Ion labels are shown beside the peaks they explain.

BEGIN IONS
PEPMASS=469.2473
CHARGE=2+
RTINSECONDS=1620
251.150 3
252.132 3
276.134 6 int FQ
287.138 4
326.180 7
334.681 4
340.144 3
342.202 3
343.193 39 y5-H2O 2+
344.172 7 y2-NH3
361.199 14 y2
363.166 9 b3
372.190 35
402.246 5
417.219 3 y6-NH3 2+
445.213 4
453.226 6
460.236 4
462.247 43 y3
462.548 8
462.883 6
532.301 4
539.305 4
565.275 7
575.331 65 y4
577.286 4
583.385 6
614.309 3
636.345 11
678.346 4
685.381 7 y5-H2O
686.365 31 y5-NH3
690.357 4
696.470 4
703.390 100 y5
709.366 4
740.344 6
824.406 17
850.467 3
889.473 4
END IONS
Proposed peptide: SFQLTWR (very high, 99%)
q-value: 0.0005 | Taxon: Myxococcus xanthus | Observed mass: 936.480 Da | Stretches of unproven order: S1-F2, W6-R7

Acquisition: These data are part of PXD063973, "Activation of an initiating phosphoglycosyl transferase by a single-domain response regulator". The sample analysed here came from Myxococcus xanthus DK 1622. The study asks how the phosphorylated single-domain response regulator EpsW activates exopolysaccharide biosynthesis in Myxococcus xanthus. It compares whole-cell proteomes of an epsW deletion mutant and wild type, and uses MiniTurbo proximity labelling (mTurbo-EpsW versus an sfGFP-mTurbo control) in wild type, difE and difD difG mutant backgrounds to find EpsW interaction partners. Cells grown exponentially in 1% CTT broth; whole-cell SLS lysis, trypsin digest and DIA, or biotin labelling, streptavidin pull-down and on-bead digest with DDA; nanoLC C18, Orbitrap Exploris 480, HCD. Experimental condition: strain: DK1622 background; material: cells. The enzyme used for digestion was trypsin. The peptide ions were fragmented by HCD; the mass spectrometer was Orbitrap Exploris 480.